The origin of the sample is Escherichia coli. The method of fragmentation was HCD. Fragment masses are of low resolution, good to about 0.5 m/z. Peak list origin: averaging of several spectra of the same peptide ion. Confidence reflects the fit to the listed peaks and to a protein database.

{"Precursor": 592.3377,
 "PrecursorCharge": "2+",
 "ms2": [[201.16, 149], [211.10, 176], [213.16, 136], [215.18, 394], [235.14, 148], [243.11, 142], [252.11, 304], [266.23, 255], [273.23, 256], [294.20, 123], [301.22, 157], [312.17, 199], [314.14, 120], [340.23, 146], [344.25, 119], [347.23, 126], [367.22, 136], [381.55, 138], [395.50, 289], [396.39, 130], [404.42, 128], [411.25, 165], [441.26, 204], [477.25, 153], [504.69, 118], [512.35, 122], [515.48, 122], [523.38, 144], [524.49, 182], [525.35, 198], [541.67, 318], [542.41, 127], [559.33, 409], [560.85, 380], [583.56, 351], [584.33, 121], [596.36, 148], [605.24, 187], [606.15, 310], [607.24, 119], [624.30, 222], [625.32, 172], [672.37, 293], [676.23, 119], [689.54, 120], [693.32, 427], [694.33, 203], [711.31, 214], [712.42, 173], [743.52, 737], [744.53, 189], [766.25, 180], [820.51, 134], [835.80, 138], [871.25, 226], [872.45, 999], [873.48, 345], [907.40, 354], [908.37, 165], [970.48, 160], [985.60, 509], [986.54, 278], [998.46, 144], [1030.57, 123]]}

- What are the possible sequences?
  {"TPIEAIIEAAR": "near certain, 99%"}

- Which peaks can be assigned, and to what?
  559.33 -> y(5) | 672.37 -> y(6) | 743.52 -> y(7) | 872.45 -> y(8) | 985.60 -> y(9) | 541.67 -> y(10)(2+) | 312.17 -> b(3) | 441.26 -> b(4) | 512.35 -> b(5) | 294.20 -> b(3)-18 | 583.56 -> precursor-18(2+) | 744.53 -> y(7) isotope | 873.48 -> y(8) isotope | 986.54 -> y(9) isotope